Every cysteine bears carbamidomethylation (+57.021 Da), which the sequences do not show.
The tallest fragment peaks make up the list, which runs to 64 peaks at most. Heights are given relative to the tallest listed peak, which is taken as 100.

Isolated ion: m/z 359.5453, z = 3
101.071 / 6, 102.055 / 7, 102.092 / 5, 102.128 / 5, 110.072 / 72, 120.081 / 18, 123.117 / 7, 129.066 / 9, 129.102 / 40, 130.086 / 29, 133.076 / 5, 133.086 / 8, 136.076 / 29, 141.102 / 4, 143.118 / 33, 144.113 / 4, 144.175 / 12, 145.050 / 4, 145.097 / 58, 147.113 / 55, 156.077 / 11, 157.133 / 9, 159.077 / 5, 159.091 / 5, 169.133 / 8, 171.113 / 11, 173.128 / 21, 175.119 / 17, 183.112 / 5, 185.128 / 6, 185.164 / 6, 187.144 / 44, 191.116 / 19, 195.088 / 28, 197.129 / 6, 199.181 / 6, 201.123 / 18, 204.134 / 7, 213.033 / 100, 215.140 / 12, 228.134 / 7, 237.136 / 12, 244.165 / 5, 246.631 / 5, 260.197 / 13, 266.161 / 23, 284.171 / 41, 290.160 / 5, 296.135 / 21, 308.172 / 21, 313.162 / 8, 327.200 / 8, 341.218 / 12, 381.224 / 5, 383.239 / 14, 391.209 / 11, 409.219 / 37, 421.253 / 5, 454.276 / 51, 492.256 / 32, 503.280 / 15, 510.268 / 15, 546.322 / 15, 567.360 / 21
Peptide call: HGTITLAVHK - 99%
Calculated monoisotopic mass: 1075.6138 Da
Cleavages seen: 8 of 9
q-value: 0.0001
Protein match: Ragulator complex protein LAMTOR5 isoform X1 (lamtor5, A0AC58G5Z4)
Location: 97-106
Organism: Danio rerio
Annotation:
110.072,imm. H
129.102,y1-H2O
130.086,y1-NH3
147.113,y1
195.088,b2
246.631,b5-H2O^2
266.161,y2-H2O
284.171,y2
296.135,b3
308.172,internal-AVH
381.224,a4
383.239,y3
391.209,b4-H2O
409.219,b4
421.253,internal-LAVH
454.276,y4
492.256,b5-H2O
510.268,b5
567.360,y5

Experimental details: The origin of the sample is Danio rerio. Recorded for this sample: material: larval heads. Enzymatic digestion was performed using trypsin. Recorded on Q Exactive. Note that fragments of known charge are reported as if singly charged.